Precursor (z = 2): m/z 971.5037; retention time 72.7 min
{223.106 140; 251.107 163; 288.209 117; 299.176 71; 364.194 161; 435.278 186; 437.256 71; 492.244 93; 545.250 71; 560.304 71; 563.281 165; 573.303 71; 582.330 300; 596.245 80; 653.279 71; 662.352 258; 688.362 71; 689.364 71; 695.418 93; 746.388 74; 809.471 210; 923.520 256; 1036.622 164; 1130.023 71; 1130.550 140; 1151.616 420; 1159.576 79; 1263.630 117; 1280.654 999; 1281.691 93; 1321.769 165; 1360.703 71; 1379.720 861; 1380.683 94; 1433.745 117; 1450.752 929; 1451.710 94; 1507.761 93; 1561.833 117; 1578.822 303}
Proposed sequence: SYIQAVEDLNNLFFLR [0.99]
Precursor mass error: -3.5 ppm | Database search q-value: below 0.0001
Marked peaks:
1280.65,y10
1450.75,y12
1379.72,y11
1151.62,y9
1578.82,y13
582.33,y4
662.35,b6
923.52,y7
809.47,y6
435.28,y3
563.28,b5
251.11,b2
223.11,a2
1263.63,y10-17
1433.75,y12-17
492.24,b4
695.42,y5
1507.76,b13

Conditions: Digested with trypsin.